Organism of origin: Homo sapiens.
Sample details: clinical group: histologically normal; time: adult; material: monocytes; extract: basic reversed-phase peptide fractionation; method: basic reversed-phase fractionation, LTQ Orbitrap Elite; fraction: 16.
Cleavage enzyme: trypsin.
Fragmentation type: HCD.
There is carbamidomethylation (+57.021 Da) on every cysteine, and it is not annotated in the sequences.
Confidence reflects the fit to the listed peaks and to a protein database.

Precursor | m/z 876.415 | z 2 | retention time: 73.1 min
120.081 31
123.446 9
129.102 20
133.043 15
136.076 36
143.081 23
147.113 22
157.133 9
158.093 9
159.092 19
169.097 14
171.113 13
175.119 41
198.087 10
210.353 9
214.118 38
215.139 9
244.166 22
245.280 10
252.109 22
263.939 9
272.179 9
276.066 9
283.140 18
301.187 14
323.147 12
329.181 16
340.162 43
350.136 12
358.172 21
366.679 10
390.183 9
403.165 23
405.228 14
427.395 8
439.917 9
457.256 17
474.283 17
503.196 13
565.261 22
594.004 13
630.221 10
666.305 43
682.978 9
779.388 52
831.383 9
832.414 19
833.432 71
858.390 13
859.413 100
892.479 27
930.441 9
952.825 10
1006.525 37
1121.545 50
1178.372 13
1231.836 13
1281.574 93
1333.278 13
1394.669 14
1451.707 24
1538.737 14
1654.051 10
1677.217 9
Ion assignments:
175.119 y1 +R
405.228 y3 +VM
565.261 y4 +C
666.305 y5 +T
779.388 y6 +L
892.479 y7 +L
1006.525 y8 +N
1121.545 y9 +D
1281.574 y10 +C
1394.669 y11 +I
1451.707 y12 +G
1538.737 y13 +S
143.081 b1 +(carb)-V
214.118 b2 +A
358.172 b4 +SG
158.093 y1-NH3
283.140 b3-H2O
340.162 b4-H2O
171.113 internal GI
215.139 internal LT
276.066 internal CD
329.181 internal ASGI
503.196 internal ICDN
133.043 imm(C(cam))
Sequence: (carb)-VASGICDNLLTCVMR
Estimated confidence: near certain, 99%
PTMs: carbamylation on the N-terminus; Cleavages seen: 13 of 14